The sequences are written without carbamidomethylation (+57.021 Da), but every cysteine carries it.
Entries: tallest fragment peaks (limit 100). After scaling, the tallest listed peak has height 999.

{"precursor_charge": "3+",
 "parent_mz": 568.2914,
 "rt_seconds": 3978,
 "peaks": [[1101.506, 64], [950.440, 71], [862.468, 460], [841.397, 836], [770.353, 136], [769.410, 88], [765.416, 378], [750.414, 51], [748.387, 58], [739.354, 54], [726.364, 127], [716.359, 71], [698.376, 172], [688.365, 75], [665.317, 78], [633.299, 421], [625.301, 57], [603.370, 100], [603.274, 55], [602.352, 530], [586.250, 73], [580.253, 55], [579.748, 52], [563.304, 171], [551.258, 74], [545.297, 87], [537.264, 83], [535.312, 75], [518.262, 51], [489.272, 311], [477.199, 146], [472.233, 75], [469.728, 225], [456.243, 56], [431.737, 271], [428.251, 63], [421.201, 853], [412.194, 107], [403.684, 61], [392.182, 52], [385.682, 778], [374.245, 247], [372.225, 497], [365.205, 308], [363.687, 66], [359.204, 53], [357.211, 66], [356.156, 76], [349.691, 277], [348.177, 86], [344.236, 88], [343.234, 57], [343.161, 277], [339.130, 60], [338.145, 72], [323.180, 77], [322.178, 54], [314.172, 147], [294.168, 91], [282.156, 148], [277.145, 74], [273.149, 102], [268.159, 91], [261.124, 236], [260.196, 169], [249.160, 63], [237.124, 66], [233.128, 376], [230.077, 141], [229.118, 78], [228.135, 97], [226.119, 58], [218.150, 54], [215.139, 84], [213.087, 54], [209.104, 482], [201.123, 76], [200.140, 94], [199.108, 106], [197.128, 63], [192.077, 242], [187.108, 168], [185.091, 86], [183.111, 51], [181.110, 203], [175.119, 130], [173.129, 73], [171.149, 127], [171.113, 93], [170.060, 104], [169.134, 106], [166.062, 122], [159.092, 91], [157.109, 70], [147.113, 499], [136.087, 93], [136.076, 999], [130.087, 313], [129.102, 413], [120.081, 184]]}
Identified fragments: 147.113 [y1 +K], 260.196 [y2 +L], 374.245 [y3 +N], 489.272 [y4 +D], 602.352 [y5 +L], 765.416 [y6 +Y], 862.468 [y7 +P], 431.737 [y7^2+], 209.104 [b2 +AH], 365.205 [b3 +R], 563.304 [b5 +PT], 282.156 [b5^2+], 726.364 [b6 +Y], 363.687 [b6^2+], 841.397 [b7 +D], 421.201 [b7^2+], 469.728 [b8^2+ +P], 1101.506 [b9 +Y], 551.258 [b9^2+], 665.317 [b11^2+ +LD], 129.102 [y1-H2O], 130.087 [y1-NH3], 357.211 [y3-NH3], 748.387 [y6-NH3], 348.177 [b3-NH3], 545.297 [b5-H2O], 273.149 [b5-H2O^2+], 412.194 [b7-H2O^2+], 181.110 [a2], 535.312 [a5], 698.376 [a6], 171.113 [internal PT-CO], 185.091 [internal DP-CO], 199.108 [internal PT], 200.140 [internal NL-CO], 201.123 [internal LD-CO], 213.087 [internal DP], 228.135 [internal NL], 229.118 [internal LD], 230.077 [internal DN], 233.128 [internal PY-CO], 261.124 [internal PY], 294.168 [internal HR], 343.161 [internal LDN], 392.182 [internal YLD], 456.243 [internal LDNL], 477.199 [internal PTYD], 603.274 [internal PYLDN], 716.359 [internal PYLDNL], 136.076 [immonium Y]
Assignment: AHRPTYDPYLDNLK
Estimated probability: 99%
Monoisotopic mass: 1701.8475 Da
Bonds covered: 11 of 13
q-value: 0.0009
From protein: SHSP domain-containing protein (hsp-25, Q17849)
Position in protein: 113-126
Precursor neutral mass: 1701.852 Da
Order not fixed by the main ion series: A1-H2, P4-T5

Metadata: The study's record names Caenorhabditis elegans and Homo sapiens. Enzymatic digestion was performed using trypsin. Fragmentation by HCD; spectra measured on Q Exactive HF.